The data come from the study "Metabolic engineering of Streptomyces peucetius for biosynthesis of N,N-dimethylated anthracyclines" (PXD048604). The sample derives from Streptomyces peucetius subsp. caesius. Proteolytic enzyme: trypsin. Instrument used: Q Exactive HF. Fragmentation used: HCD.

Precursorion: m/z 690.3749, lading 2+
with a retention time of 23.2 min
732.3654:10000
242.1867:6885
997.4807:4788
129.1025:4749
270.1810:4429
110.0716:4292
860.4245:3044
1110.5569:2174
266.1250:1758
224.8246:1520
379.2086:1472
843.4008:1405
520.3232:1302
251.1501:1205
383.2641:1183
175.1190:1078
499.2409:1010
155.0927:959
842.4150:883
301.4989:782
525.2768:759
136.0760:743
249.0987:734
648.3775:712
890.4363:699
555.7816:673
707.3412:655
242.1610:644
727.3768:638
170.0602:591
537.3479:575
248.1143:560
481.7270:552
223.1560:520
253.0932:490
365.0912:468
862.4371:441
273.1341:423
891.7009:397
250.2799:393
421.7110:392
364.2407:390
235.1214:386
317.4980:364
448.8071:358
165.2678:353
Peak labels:
ion	m/z
imm. H	110.07
a1	129.10
y1	175.12
IH-CO internal	223.16
a2	242.19
IH internal	251.15
HQ internal	266.13
b2	270.18
IHQ internal	379.21
b3	383.26
y8-H2O++	421.71
y9++	499.24
b4	520.32
y10++	555.78
b5	648.38
y7	732.37
y8-H2O	842.42
y8-NH3	843.40
y8	860.42
y9	997.48
y10	1110.56
Possible sequences: {"(cam)-VLIHQPSSQTGR": 0.30}
Observed mass: 1378.735 Da